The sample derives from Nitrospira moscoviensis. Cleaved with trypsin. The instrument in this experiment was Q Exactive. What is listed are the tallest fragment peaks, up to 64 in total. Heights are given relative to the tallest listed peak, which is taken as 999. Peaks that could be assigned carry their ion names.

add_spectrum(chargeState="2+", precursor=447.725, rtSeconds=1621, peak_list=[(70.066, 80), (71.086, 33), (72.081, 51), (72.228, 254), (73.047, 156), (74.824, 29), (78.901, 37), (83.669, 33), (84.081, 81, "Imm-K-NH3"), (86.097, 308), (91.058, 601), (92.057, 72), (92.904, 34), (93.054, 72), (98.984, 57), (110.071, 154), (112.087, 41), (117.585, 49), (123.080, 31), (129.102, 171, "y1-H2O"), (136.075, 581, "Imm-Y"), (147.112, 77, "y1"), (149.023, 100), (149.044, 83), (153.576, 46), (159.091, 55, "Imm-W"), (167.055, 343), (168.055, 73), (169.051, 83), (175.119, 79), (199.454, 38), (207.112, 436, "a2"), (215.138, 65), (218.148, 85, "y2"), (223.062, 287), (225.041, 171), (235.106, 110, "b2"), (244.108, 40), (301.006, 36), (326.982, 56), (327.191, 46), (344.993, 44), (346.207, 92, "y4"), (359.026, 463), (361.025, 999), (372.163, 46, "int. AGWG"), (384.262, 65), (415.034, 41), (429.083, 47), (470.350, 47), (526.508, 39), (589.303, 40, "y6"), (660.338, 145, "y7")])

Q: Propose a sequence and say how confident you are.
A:
  AYAGWGAAK (0.99)

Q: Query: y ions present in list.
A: y1, y2, y4, y6 and y7.

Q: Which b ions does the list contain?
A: b2.

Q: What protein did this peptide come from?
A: HEAT repeat domain-containing protein (NITMOv2_4500, A0A0K2GJ22), residues 52 to 60.

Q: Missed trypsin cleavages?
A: It has none.